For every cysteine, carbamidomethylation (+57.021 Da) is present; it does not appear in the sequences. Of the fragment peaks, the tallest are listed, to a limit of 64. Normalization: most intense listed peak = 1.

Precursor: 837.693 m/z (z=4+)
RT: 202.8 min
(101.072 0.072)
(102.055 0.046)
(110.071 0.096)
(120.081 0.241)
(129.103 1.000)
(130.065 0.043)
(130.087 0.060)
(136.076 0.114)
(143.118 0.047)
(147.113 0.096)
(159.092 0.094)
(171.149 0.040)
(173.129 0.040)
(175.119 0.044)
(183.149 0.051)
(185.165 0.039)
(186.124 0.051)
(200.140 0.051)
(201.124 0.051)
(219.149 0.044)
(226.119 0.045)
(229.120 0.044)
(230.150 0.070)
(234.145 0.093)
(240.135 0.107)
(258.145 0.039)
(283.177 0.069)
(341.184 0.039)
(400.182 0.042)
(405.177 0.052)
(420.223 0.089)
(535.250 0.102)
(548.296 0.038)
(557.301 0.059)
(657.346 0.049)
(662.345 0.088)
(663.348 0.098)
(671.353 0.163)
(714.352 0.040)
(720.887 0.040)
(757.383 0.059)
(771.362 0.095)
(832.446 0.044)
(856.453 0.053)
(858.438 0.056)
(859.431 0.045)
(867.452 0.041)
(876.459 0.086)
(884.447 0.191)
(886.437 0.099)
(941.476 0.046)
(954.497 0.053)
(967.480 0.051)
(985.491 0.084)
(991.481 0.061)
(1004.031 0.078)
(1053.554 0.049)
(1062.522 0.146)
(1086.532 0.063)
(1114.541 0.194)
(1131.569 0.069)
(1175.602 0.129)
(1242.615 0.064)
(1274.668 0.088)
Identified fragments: 129.103 [y1-H2O] | 120.081 [imm F] | 1114.541 [b10] | 884.447 [b8] | 671.353 [b12²⁺] | 1062.522 [y9] | 1175.602 [y10] | 240.135 [int. EK-H2O] | 535.250 [y4] | 663.348 [y5] | 147.113 [y1] | 771.362 [b7] | 159.092 [imm W] | 234.145 [y2] | 420.223 [y3] | 662.345 [b12-H2O²⁺] | 1274.668 [y11] | 876.459 [y7] | 985.491 [b9] | 1004.031 [y17²⁺] | 101.072 [imm Q] | 230.150 [int. TK] | 1242.615 [b11] | 991.481 [y8] | 130.087 [y1-NH3] | 858.438 [y7-H2O] | 954.497 [y16²⁺] | 856.453 [a8] | 405.177 [int. FEQ] | 967.480 [b9-H2O] | 201.124 [a2] | 1053.554 [y18²⁺] | 102.055 [imm E] | 859.431 [y7-NH3] | 229.120 [b2] | 400.182 [int. ADNV] | 714.352 [b6] | 720.887 [b13²⁺] | 258.145 [int. EK]
Suggested sequence: LDEREAGITEKVVFEQTKVIADNVKDWSK
Certainty: firm, 99%
Formula: C148H239N39O49
Theoretical neutral mass: 3346.7409 Da
Bond coverage: 19 of 28
Protein match: Triosephosphate isomerase (TPI1, P60174)
Protein positions: 132-160
Species: Homo sapiens
Precursor neutral mass: 3346.743 Da

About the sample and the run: Species of origin: Homo sapiens. Sample conditions: material: peripheral blood mononuclear cells; treatment: inflammatory stimulation; extract: cytoplasmic protein fraction; method: Q Exactive, shotgun LC-MS/MS. The proteins underwent trypsin digestion. For these spectra the fragmentation method was HCD.